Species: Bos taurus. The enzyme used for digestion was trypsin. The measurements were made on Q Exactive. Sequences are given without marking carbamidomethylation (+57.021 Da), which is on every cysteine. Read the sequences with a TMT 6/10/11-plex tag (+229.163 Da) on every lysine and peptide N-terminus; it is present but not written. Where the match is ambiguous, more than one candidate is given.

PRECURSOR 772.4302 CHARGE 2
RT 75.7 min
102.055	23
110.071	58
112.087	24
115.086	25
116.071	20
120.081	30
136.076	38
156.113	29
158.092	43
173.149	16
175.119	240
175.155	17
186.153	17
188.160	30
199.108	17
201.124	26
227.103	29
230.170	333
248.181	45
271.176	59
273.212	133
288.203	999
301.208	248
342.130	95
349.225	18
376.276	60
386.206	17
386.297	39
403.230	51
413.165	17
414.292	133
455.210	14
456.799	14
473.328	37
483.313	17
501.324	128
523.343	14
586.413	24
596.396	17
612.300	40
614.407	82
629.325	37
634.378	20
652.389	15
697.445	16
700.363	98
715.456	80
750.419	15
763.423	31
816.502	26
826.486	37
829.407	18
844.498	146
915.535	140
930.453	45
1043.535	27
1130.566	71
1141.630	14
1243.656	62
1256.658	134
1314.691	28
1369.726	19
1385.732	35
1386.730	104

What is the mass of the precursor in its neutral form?
With 1.00728 as the proton mass, (m/z − 1.00728) × 2 = 1542.846 Da.

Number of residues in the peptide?
Residues: 12.

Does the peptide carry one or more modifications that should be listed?
No reportable modification.

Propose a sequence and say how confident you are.
ALSLTEAPEDLR (confidence 99%)

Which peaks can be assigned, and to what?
[(102.055, "immonium E"), (112.087, "immonium R-NH3"), (158.092, "y1-NH3"), (175.119, "y1"), (199.108, "internal PE-CO"), (201.124, "internal LS"), (227.103, "internal PE"), (230.170, "tag ion"), (271.176, "y2-NH3"), (273.212, "a1"), (288.203, "y2"), (301.208, "b1"), (342.130, "internal PED"), (386.206, "y3-NH3"), (386.297, "a2"), (403.230, "y3"), (413.165, "internal APED"), (414.292, "b2"), (455.210, "internal PEDL"), (473.328, "a3"), (483.313, "b3-H2O"), (501.324, "b3"), (586.413, "a4"), (596.396, "b4-H2O"), (612.300, "y5-NH3"), (614.407, "b4"), (629.325, "y5"), (697.445, "b5-H2O"), (700.363, "y6"), (715.456, "b5"), (763.423, "parent-H2O^2"), (816.502, "a6"), (826.486, "b6-H2O"), (829.407, "y7"), (844.498, "b6"), (915.535, "b7"), (930.453, "y8"), (1043.535, "y9"), (1130.566, "y10"), (1141.630, "b9"), (1243.656, "y11"), (1256.658, "b10")]

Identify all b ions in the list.
b1, b2, b3, b4, b5, b6, b7, b9 and b10.

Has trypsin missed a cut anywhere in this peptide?
No.